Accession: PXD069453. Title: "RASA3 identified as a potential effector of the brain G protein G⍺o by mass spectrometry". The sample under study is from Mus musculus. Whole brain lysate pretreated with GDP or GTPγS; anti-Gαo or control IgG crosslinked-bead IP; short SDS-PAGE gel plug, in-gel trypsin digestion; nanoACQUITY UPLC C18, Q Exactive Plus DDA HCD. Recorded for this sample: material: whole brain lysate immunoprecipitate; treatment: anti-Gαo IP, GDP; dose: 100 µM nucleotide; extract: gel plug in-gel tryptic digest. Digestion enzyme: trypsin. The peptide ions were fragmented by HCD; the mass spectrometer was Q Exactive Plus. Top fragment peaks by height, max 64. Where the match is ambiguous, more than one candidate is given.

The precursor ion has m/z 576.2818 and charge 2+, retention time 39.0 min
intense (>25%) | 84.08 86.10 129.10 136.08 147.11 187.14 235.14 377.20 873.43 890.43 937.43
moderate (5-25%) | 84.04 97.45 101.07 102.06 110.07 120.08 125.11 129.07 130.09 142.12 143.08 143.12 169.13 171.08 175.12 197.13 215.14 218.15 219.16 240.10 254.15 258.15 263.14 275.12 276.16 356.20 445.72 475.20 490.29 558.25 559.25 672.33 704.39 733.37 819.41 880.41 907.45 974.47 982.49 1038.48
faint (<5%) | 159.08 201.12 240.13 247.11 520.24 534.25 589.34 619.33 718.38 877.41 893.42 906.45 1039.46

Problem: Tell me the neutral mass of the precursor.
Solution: 1150.549 Da. Working: subtract the proton mass 1.00728 from the m/z, then multiply by 2.

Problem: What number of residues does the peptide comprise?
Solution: Its length is 10 residues.

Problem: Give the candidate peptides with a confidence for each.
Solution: LTGM[Oxidation]NEITEK, confident, 99%

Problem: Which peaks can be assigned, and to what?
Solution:
m/z 84.04: immonium E-H2O
m/z 84.08: immonium K-NH3
m/z 86.10: immonium L/I
m/z 102.06: immonium E
m/z 129.10: y1-H2O
m/z 130.09: y1-NH3
m/z 147.11: y1
m/z 187.14: a2
m/z 197.13: b2-H2O
m/z 215.14: b2
m/z 254.15: b3-H2O
m/z 258.15: y2-H2O
m/z 276.16: y2
m/z 377.20: y3
m/z 490.29: y4
m/z 619.33: y5
m/z 733.37: y6
m/z 873.43: y8-CH4SO
m/z 880.41: y7
m/z 937.43: y8
m/z 974.47: y9-CH4SO
m/z 1038.48: y9

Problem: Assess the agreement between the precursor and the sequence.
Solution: Theoretical m/z 576.2843; mass error -4.3 ppm.